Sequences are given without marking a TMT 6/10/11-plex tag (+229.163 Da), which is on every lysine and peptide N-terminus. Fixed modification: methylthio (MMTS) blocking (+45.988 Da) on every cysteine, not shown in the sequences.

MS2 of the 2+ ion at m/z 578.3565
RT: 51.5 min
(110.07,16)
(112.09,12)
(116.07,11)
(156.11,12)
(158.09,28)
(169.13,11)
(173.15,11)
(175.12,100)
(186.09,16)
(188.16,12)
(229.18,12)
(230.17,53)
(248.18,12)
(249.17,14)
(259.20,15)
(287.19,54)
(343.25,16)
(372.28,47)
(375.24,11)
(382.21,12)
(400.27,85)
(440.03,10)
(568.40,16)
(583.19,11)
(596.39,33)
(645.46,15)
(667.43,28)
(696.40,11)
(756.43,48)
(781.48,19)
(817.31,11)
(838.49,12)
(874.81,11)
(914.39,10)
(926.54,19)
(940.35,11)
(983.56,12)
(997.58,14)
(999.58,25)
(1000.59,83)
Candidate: GLPVANSLR (confident, 98%)
PTMs: only the fixed ones
Intensity explained: 60%
Bond coverage: 6 of 8
From protein: Uncharacterized protein (LOC127488891, G1SS91)
Protein's organism: Oryctolagus cuniculus
Neutral mass: 1154.698 Da
Order not fixed by the main ion series: P3-V4, S7-L8
Ions assigned: 175.12 y_1+; 400.27 b_2+; 287.19 b_1+; 230.17 whole tag; 756.43 y_7+; 372.28 a_2+; 596.39 b_4+; 158.09 y_1-NH3+; 667.43 b_5+; 781.48 b_6+; 186.09 internal AN; 568.40 a_4+; 259.20 a_1+; 112.09 R-NH3 immonium; 382.21 internal PVAN; 375.24 y_3+

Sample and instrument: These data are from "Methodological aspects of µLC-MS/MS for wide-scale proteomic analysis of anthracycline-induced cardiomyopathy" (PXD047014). Taxon: Oryctolagus cuniculus. The sample: strain: New Zealand White; material: left ventricular myocardium; tmt channels: daunorubicin-treated and saline control, 3 animals each. The protein sample was treated with trypsin for digestion. Which instrument and fragmentation? Q Exactive and HCD.